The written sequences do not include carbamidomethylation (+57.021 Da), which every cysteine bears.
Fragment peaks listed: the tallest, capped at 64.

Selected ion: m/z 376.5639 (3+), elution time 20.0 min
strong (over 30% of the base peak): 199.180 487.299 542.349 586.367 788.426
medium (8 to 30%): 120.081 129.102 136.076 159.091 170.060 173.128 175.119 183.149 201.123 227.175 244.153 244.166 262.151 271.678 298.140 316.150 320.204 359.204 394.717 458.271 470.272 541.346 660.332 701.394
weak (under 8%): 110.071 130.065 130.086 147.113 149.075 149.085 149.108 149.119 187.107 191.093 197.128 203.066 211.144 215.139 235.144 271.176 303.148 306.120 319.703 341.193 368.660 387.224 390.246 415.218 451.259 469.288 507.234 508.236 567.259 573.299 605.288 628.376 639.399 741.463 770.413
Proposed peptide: IIISDVPSRK, 99%
Modified residues: none | Formula: C50H90N14O15 | Error: -1.0 ppm | Protein's organism: Homo sapiens
Marked peaks:
147.11  y1+
390.25  y3+
487.30  y4+
244.15  y4++
586.37  y5+
701.39  y6+
788.43  y7+
394.72  y7++
451.26  y8++
227.18  b2+
129.10  y1-H2O+
130.09  y1-NH3+
469.29  y4-H2O+
470.27  y4-NH3+
770.41  y7-H2O+
199.18  a2+
173.13  internal IS-CO
197.13  internal VP
201.12  internal IS
203.07  internal SD
298.14  internal ISD-H2O
316.15  internal ISD
341.19  internal PSR
415.22  internal ISDV

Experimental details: The sample was prepared from Homo sapiens. Sample conditions: strain: JVM2; material: nuclear protein extract; genotype: BioID2-SOX11 fusion; treatment: doxycycline 0.1 ug/mL and biotin 50 uM; time: 24 h; extract: streptavidin pull-down of biotinylated proteins. Cleaved with trypsin. MS/MS on Orbitrap Fusion Lumos, fragmentation by HCD.